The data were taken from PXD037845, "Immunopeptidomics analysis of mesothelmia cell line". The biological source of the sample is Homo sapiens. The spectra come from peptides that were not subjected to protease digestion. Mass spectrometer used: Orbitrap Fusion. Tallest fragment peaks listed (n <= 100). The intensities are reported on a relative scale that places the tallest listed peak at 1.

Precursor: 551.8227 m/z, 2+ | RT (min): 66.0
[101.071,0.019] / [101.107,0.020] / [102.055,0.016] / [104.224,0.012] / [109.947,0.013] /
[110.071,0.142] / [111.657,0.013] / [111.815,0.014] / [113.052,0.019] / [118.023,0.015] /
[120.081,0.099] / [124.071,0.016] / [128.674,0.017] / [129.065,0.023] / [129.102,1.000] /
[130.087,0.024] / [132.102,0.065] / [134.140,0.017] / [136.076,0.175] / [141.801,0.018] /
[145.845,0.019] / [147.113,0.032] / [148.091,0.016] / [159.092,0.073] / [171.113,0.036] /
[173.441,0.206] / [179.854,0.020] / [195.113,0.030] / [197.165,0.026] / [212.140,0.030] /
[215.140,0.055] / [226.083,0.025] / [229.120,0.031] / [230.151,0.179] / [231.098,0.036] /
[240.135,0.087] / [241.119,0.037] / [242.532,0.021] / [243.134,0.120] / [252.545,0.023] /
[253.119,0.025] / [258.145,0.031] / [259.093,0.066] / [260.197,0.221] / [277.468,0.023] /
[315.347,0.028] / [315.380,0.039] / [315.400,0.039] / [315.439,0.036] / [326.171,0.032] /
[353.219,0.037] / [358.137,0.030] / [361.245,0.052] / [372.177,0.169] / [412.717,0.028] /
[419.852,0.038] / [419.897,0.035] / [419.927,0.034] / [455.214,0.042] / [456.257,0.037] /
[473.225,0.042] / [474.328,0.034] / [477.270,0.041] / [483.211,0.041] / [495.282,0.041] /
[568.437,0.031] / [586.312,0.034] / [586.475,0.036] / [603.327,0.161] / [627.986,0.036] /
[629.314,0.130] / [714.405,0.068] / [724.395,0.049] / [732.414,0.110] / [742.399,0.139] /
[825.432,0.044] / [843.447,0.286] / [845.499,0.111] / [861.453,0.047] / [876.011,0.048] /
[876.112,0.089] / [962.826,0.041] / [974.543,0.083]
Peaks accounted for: 101.107 [a1], 102.055 [imm. E], 132.102 [y1], 230.151 [a2], 240.135 [b2-H2O], 241.119 [b2-NH3], 258.145 [b2], 260.197 [y2], 353.219 [b3-H2O], 361.245 [y3], 372.177 [internal-EIE], 473.225 [internal-EELT], 474.328 [y4], 477.270 [b8-H2O²⁺], 629.314 [b5], 714.405 [y6-H2O], 724.395 [b6-H2O], 732.414 [y6], 742.399 [b6], 825.432 [b7-H2O], 843.447 [b7], 845.499 [y7], 974.543 [y8]
Peptide call: KEIEELTKI [0.99]
PTMs: none | Chemical formula: C49H87N11O17 | Calculated monoisotopic mass: 1101.6281 Da | Mass error: +2.5 ppm | Matched intensity: 36% | Protein's organism: Homo sapiens | Precursor neutral mass: 1101.631 Da | Order not fixed by the main ion series: none